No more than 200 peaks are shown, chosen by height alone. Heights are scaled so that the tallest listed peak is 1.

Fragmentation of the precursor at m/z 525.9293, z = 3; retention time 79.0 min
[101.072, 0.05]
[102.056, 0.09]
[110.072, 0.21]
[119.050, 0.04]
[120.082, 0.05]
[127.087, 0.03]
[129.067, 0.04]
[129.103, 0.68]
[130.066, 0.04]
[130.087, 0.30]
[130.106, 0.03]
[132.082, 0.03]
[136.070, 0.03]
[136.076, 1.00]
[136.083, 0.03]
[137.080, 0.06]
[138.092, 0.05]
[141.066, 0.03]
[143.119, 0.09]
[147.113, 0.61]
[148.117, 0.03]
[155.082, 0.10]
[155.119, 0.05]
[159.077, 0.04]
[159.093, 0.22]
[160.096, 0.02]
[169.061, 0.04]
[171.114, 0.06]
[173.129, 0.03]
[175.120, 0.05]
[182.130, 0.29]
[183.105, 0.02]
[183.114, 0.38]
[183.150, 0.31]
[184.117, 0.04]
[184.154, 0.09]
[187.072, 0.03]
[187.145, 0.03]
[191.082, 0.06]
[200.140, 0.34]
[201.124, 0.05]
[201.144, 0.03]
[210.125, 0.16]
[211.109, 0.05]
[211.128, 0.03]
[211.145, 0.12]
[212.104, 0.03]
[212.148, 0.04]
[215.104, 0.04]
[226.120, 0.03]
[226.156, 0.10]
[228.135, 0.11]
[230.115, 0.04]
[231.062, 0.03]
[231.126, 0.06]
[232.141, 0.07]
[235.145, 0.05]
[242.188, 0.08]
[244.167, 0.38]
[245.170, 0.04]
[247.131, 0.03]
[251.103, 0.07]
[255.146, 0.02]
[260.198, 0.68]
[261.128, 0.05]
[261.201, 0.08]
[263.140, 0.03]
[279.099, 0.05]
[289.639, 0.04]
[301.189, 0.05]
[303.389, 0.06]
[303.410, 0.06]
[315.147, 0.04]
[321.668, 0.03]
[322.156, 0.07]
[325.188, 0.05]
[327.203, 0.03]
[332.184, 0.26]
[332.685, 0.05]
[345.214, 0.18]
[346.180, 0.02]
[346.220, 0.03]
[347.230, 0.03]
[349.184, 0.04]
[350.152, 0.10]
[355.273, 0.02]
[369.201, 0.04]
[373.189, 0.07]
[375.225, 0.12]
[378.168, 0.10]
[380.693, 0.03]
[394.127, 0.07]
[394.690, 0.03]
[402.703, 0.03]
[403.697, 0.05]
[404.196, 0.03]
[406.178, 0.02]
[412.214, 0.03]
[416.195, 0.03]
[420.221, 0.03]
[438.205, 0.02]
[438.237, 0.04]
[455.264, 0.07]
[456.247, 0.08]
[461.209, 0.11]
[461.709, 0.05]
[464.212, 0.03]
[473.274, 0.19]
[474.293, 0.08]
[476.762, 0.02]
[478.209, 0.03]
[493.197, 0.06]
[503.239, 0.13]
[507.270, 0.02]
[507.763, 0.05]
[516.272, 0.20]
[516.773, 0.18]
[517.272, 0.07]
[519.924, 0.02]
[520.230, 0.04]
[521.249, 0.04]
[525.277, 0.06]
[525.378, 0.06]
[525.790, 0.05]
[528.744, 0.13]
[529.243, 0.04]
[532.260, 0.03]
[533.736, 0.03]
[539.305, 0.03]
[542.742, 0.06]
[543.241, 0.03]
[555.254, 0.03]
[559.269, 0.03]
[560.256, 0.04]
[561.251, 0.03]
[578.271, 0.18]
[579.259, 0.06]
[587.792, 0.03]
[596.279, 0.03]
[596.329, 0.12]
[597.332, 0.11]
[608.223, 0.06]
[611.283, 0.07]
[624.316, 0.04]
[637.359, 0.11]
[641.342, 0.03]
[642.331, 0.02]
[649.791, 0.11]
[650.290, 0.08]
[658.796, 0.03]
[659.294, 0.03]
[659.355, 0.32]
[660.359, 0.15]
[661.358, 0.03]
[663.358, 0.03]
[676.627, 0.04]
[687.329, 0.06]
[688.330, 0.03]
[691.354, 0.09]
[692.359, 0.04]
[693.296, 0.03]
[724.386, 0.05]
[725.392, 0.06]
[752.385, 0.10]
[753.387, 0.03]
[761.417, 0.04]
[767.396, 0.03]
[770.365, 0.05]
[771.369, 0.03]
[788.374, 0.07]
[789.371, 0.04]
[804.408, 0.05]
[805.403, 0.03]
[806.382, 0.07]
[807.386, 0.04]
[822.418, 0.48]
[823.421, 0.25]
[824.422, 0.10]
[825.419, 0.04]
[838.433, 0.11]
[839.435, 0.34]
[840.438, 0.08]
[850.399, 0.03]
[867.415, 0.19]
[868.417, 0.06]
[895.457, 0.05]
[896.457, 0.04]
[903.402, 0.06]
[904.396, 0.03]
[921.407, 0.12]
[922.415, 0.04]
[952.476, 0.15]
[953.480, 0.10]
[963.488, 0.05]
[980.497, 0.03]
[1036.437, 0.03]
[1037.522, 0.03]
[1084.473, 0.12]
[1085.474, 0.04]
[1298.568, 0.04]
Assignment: EGSKHGIDDYVDIK [confident]
Precursor mass error: +5.3 ppm
Intensity explained: 38%
Bond coverage: 11 of 13
Source protein: Succinate-semialdehyde dehydrogenase (Ssadh, Q9VBP6)
Residues: 486-499
Taxon: Drosophila melanogaster
Neutral mass: 1574.766 Da
What each peak is: 102.06 a1 | 110.07 H immonium | 129.10 y1-H2O | 130.09 y1-NH3 | 130.11 y1-H2O iso1 | 136.08 Y immonium | 137.08 Y immonium iso1 | 147.11 y1 | 148.12 y1 iso1 | 159.08 a2 | 169.06 b2-H2O | 187.07 b2 | 242.19 y2-H2O | 260.20 y2 | 261.13 b5-H2O 2+ | 261.20 y2 iso1 | 289.64 b6-H2O 2+ | 346.18 b7-H2O 2+ | 375.23 y3 | 378.17 int(DYV) | 394.13 int(DDY) | 403.70 b8-H2O 2+ | 404.20 b8-H2O 2+ iso1 | 461.21 b9-H2O 2+ | 461.71 b9-H2O 2+ iso1 | 474.29 y4 | 493.20 int(DDYV) | 519.92 precursor-H2O 3+ | 521.25 b5-H2O | 542.74 b10-H2O 2+ | 543.24 b10-H2O 2+ iso1 | 578.27 b6-H2O | 579.26 b6-NH3 | 587.79 y10 2+ | 596.28 b6 | 637.36 y5 | 649.79 b12-H2O 2+ | 650.29 b12-H2O 2+ iso1 | 658.80 b12 2+ | 659.29 b12 2+ iso1 | 691.35 b7-H2O | 692.36 b7-H2O iso1 | 752.39 y6 | 753.39 y6 iso1 | 806.38 b8-H2O | 807.39 b8-H2O iso1 | 867.42 y7 | 868.42 y7 iso1 | 921.41 b9-H2O | 922.42 b9-H2O iso1 | 980.50 y8 | 1037.52 y9 | 1084.47 b10-H2O | 1085.47 b10-H2O iso1 | 1298.57 b12-H2O

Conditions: Sample: Drosophila melanogaster. The proteins were cleaved with trypsin. Dissociation method: HCD.